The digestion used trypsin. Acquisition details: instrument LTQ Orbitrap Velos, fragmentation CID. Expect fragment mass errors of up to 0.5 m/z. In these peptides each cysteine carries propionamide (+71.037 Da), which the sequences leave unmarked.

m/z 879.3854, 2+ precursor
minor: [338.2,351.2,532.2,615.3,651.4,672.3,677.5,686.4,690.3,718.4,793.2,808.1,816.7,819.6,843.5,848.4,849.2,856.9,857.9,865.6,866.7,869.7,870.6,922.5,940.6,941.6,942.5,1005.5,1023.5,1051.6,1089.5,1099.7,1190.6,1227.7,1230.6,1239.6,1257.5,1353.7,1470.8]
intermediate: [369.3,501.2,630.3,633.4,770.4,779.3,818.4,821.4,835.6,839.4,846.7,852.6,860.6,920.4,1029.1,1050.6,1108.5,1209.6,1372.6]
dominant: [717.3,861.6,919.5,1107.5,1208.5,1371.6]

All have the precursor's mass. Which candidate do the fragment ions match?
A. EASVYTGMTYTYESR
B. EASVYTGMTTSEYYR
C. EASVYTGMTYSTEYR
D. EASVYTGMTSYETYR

Select B (EASVYTGMTTSEYYR). Matches (b and y ions) = 12 for A, 17 for B, 14 for C and 14 for D.

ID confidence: confident, 99%
Interpreted peaks: 338.2 is y2, 369.3 is b4-H2O, 501.2 is y3, 532.2 is b5-H2O, 630.3 is y4, 633.4 is b6-H2O, 651.4 is b6, 686.4 is y11 2+, 690.3 is b7-H2O, 717.3 is y5, 718.4 is y5 isotope, 770.4 is y13-H2O 2+, 779.3 is y13 2+, 818.4 is y6, 819.6 is y6 isotope, 821.4 is b8-H2O, 839.4 is b8, 870.6 is p-H2O 2+, 919.5 is y7, 920.4 is y7 isotope, 922.5 is b9-H2O, 1023.5 is b10-H2O, 1050.6 is y8, 1051.6 is y8 isotope, 1089.5 is y9-H2O, 1107.5 is y9, 1108.5 is y9 isotope, 1190.6 is y10-H2O, 1208.5 is y10, 1209.6 is y10 isotope, 1239.6 is b12-H2O, 1257.5 is b12, 1353.7 is y11-H2O, 1371.6 is y11, 1372.6 is y11 isotope, 1470.8 is y12